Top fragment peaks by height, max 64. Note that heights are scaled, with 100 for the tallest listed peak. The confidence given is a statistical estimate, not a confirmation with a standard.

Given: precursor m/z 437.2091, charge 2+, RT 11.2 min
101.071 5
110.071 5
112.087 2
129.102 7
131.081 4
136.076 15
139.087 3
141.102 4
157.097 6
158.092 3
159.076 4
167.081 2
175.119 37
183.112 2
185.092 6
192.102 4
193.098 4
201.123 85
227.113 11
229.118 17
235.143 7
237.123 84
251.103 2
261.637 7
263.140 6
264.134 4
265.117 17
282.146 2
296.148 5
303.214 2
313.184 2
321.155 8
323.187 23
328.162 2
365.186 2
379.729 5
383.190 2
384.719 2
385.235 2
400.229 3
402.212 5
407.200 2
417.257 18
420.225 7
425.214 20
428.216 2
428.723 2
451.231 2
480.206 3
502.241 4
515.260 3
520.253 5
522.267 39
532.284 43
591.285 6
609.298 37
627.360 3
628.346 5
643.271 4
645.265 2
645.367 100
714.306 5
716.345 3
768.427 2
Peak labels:
110.071  imm(H)
136.076  imm(Y)
227.113  y2
237.123  a2
261.637  y5^2
264.134  int. SPP-H2O
265.117  b2
282.146  int. SPP
296.148  y6-H2O^2
328.162  y3
383.190  int. SPPT
407.200  y4-H2O
425.214  y4
522.267  y5
591.285  y6-H2O
609.298  y6
Rank 1: TYSPPTHA
Est. probability: 0.99
Modified residues: none; Molecular formula: C39H56N10O13; Calculated monoisotopic mass: 872.4028 Da; Explained intensity: 35%; Cleavages seen: 5 of 7; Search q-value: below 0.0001; Residues whose order the peaks leave open: T1-Y2, H7-A8

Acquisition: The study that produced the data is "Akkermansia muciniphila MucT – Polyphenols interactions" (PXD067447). The sample derives from Akkermansia muciniphila ATCC BAA-835. Sample details: strain: MucT (ATCC BAA-835); material: cells; medium: basal medium; treatment: vehicle control; time: 21 h. Protease: trypsin. Instrument used: Orbitrap Exploris 480. Fragmentation used: HCD.